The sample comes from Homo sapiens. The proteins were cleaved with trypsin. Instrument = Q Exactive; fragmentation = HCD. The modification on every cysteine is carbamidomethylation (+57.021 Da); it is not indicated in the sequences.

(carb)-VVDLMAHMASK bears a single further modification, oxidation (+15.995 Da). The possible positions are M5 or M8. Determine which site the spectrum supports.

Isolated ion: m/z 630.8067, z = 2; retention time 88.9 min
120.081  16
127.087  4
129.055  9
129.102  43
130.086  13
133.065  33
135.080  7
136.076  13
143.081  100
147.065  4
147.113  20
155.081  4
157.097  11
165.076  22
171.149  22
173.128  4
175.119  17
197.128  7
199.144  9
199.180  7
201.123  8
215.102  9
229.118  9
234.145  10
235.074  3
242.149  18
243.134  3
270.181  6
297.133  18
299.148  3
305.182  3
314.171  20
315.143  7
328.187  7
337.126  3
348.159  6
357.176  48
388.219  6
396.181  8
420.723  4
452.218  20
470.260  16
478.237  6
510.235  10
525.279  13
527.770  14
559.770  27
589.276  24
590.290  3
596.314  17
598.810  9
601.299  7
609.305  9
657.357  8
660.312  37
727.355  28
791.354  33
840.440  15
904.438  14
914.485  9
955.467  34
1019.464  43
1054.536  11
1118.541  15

The modification is located at M8, i.e. (carb)-VVDLMAHM(ox)ASK. The observation of y4 at 452.218, y5 at 589.276 and y6 at 660.312 is consistent with M8 and inconsistent with M5.

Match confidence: high, 90%
Ion assignments:
129.102	y1-H2O
130.086	y1-NH3
143.081	b1
147.113	y1
201.123	DL-CO internal
215.102	VD internal
229.118	DL internal
234.145	y2
242.149	b2
305.182	y3
328.187	VDL internal
357.176	b3
388.219	y4-CH4SO
396.181	y7(2+)
452.218	y4
470.260	b4
478.237	y9-CH4SO(2+)
510.235	y9(2+)
525.279	y5-CH4SO
527.770	y10-CH4SO(2+)
559.770	y10(2+)
589.276	y5
596.314	y6-CH4SO
598.810	parent-CH4SO(2+)
601.299	b5
660.312	y6
727.355	y7-CH4SO
791.354	y7
840.440	y8-CH4SO
904.438	y8
955.467	y9-CH4SO
1019.464	y9
1054.536	y10-CH4SO
1118.541	y10